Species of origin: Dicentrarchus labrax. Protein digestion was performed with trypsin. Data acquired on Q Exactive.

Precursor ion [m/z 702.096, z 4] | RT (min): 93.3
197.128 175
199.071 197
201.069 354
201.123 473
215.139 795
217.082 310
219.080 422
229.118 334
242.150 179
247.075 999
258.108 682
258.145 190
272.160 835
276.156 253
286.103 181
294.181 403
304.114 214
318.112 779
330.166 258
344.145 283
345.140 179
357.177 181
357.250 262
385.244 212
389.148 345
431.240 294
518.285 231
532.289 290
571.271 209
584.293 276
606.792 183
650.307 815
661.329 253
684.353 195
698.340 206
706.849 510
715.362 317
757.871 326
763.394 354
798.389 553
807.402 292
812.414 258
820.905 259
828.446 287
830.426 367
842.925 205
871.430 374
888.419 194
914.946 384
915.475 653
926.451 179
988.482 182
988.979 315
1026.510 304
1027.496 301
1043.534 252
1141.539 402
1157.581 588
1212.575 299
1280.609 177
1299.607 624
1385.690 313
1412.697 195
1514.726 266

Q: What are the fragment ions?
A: y2 +FK 294.181, y3 +H 431.240, y4 +T 532.289, y5 +E 661.329, y6 +H 798.389, y7 +Q 926.451, y8 +T 1027.496, y9 +N 1141.539, y9²⁺ 571.271, y10 +A 1212.575, y10²⁺ 606.792, y11 +S 1299.607, y11²⁺ 650.307, y12 +L 1412.697, y12²⁺ 706.849, y13²⁺ +L 763.394, y14²⁺ +D 820.905, y15²⁺ +T 871.430, y16²⁺ +S 914.946, y17²⁺ +F 988.482, b2 +TL 215.139, b3 +G 272.160, b4 +I 385.244, b8 830.426, b12 1280.609, y12-NH3²⁺ 698.340, b2-H2O 197.128, b7-H2O 684.353, b8-H2O 812.414, a4 357.250, int SE-H2O 199.071, int LS 201.123, int SE 217.082, int DL 229.118, int EQ 258.108, int STD-H2O 286.103, int STD 304.114, int TDL 330.166, int SEQ 345.140, y17²⁺ M+1 988.979

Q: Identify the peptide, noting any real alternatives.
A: TLGITSEQFSTDLLSANTQHETHFK, probability 0.99

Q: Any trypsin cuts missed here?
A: No missed cleavages.